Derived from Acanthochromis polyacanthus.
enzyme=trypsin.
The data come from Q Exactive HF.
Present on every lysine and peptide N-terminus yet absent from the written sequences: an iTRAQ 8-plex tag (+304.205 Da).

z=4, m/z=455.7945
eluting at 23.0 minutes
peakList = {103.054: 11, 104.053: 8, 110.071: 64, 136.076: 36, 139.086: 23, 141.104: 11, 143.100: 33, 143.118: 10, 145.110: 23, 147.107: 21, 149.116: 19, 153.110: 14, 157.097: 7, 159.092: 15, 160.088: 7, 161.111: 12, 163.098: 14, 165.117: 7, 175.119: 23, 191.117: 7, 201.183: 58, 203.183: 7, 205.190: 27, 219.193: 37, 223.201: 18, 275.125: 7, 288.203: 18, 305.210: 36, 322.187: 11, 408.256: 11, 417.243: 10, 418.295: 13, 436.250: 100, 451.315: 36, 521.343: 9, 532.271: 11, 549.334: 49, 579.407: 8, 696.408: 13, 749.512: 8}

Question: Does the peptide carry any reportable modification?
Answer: Modifications to report: none.

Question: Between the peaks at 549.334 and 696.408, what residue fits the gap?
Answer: gap=147.074; residue=phenylalanine (F); residue mass=147.068

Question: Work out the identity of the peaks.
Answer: y1+ +K 451.315; b1+ +M 436.250; b2+ +I 549.334; b3+ +F 696.408; a1+ 408.256; a2+ 521.343; Imm-M 104.053

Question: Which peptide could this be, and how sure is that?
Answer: MIFAGIKK - secure